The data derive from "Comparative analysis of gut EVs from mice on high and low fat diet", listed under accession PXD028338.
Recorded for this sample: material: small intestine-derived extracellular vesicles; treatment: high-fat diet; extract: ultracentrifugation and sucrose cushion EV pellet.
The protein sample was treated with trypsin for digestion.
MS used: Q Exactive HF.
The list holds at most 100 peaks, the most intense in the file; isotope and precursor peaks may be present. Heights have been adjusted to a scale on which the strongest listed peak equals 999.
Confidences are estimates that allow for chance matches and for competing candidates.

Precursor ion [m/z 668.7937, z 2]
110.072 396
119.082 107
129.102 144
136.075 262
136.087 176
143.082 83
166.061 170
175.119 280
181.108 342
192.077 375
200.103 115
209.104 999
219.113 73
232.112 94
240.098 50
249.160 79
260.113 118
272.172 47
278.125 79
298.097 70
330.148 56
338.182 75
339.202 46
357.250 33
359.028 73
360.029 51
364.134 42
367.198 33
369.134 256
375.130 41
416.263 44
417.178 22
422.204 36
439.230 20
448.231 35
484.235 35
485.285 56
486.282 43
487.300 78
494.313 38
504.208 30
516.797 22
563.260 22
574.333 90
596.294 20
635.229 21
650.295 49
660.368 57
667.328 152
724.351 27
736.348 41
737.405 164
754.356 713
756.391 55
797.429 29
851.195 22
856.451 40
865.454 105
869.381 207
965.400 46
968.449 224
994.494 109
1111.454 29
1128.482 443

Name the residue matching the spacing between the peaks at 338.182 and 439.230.
gap=101.048; residue=threonine (T); residue mass=101.048

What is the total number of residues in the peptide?
The peptide has 11 residues.

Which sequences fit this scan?
AHC[Carbamidomethyl]VDSPMTYR
Chance of being right: 0.99

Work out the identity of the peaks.
110.072: imm. H
136.075: imm. Y
175.119: y1
181.108: a2
209.104: b2
298.097: int(HC[Carbamidomethyl])
330.148: int(PMT)
338.182: y2
369.134: b3
417.178: int(SPMT)
422.204: y3-NH3
439.230: y3
650.295: y5-NH3
736.348: y6-H2O
754.356: y6
869.381: y7
968.449: y8
1111.454: y9-NH3
1128.482: y9

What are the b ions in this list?
b2 and b3.